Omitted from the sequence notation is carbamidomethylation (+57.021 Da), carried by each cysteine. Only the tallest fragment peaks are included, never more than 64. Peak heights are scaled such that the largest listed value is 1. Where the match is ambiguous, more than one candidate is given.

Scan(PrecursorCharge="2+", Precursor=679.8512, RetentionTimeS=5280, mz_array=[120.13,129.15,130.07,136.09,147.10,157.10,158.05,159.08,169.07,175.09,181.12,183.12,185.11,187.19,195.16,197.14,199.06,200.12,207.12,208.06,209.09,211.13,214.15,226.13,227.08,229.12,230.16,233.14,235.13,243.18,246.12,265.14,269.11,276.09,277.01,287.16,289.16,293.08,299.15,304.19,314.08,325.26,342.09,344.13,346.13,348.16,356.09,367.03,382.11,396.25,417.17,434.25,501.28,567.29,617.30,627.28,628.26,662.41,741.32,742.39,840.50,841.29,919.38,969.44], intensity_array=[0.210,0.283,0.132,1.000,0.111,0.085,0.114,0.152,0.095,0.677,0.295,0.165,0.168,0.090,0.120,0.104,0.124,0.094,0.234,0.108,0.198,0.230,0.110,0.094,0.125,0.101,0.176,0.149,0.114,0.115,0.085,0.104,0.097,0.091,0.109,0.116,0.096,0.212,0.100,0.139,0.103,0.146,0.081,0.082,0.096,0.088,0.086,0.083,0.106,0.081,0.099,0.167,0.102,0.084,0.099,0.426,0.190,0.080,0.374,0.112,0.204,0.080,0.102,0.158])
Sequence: EPYEVNPILER
P(correct): 0.99
Matched intensity: 42%
Bond coverage: 8 of 10
Taxon: Escherichia coli
Observed mass: 1357.688 Da
Peptide ends: one end was not made by the enzyme
Order not shown by the fragments: E1-P2, P7-I8
Fragment annotation:
175.09	y1
304.19	y2
417.17	y3
627.28	y5
741.32	y6
840.50	y7
969.44	y8
227.08	b2
157.10	y1-H2O
158.05	y1-NH3
287.16	y2-NH3
209.09	b2-H2O
501.28	b4-H2O
199.06	a2
136.09	Imm-Y
628.26	y5 isotope
742.39	y6 isotope

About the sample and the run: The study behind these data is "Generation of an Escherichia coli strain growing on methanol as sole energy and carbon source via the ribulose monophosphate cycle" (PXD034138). Species of origin: Escherichia coli. Sample details: material: cells. The enzyme used for digestion was trypsin. Source instrument: Orbitrap Fusion Lumos. Low-resolution MS/MS; allow 0.5 m/z on fragment masses.